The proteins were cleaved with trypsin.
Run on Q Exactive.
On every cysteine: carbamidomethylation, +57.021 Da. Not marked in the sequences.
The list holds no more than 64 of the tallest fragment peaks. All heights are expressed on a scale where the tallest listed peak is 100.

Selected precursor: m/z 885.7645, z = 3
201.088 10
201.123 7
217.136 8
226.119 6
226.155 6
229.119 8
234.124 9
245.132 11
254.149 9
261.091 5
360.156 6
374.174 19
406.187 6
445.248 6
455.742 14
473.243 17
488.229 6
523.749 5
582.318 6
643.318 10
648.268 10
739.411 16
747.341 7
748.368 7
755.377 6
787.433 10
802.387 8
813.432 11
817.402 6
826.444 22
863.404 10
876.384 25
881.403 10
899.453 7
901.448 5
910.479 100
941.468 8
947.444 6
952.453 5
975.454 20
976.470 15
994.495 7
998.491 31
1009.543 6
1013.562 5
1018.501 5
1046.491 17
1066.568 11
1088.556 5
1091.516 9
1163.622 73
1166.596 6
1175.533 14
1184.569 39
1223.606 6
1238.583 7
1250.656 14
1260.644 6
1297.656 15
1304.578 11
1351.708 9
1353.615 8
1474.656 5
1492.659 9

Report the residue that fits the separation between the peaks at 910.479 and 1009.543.
The separation is 99.064, consistent with valine (V) at residue mass 99.068.

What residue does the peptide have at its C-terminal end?
Arginine, symbol R.

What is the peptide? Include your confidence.
1. GGRDFDVEVAEETSPGVPGLSFSFR: confident, 99%

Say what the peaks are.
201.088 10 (int AE)
201.123 7 (int LS)
217.136 8 (n/a)
226.119 6 (n/a)
226.155 6 (n/a)
229.119 8 (int VE)
234.124 9 (n/a)
245.132 11 (n/a)
254.149 9 (int PGV)
261.091 5 (n/a)
360.156 6 (n/a)
374.174 19 (b7++)
406.187 6 (n/a)
445.248 6 (n/a)
455.742 14 (y8++)
473.243 17 (n/a)
488.229 6 (b9++)
523.749 5 (b10++)
582.318 6 (y11++)
643.318 10 (y5+)
648.268 10 (b6+)
739.411 16 (n/a)
747.341 7 (b7+)
748.368 7 (n/a)
755.377 6 (n/a)
787.433 10 (n/a)
802.387 8 (n/a)
813.432 11 (y7+)
817.402 6 (n/a)
826.444 22 (n/a)
863.404 10 (n/a)
876.384 25 (b8+)
881.403 10 (n/a)
899.453 7 (n/a)
901.448 5 (n/a)
910.479 100 (y8+)
941.468 8 (n/a)
947.444 6 (n/a)
952.453 5 (n/a)
975.454 20 (b9+)
976.470 15 (n/a)
994.495 7 (n/a)
998.491 31 (n/a)
1009.543 6 (y9+)
1013.562 5 (n/a)
1018.501 5 (a10+)
1046.491 17 (b10+)
1066.568 11 (y10+)
1088.556 5 (n/a)
1091.516 9 (n/a)
1163.622 73 (y11+)
1166.596 6 (n/a)
1175.533 14 (b11+)
1184.569 39 (n/a)
1223.606 6 (n/a)
1238.583 7 (n/a)
1250.656 14 (y12+)
1260.644 6 (n/a)
1297.656 15 (n/a)
1304.578 11 (b12+)
1351.708 9 (y13+)
1353.615 8 (n/a)
1474.656 5 (b14-H2O+)
1492.659 9 (b14+)